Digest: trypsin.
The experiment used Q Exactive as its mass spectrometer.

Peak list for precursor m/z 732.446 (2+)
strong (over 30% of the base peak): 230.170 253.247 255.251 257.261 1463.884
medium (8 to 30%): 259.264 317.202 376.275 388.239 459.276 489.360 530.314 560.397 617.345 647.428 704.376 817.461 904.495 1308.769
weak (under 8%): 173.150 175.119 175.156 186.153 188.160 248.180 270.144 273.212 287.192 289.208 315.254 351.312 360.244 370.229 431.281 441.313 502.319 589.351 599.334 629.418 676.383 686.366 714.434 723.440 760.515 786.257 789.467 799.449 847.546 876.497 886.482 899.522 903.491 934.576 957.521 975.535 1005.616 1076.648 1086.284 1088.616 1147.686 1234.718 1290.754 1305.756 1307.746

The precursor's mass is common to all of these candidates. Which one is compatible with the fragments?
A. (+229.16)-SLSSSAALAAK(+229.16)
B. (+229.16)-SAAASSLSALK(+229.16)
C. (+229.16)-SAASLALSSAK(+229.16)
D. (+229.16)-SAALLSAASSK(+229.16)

Choice B, (+229.16)-SAAASSLSALK(+229.16). b and y ions with a match: 4 for A, 20 for B, 8 for C and 8 for D.

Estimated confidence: 99%
Peak assignments:
intact tag	230.170
a1	289.208
b1	317.202
a2	360.244
b2-H2O	370.229
y1	376.275
b2	388.239
a3	431.281
b3	459.276
y2	489.360
a4	502.319
b4	530.314
y3	560.397
a5	589.351
b5-H2O	599.334
b5	617.345
y4-H2O	629.418
y4	647.428
a6	676.383
b6-H2O	686.366
b6	704.376
precursor-H2O++	723.440
y5	760.515
a7	789.467
b7-H2O	799.449
b7	817.461
y6	847.546
a8	876.497
b8-H2O	886.482
b8	904.495
y7	934.576
b9-H2O	957.521
b9	975.535
y8	1005.616
y9	1076.648
b10	1088.616
y10	1147.686
precursor	1463.884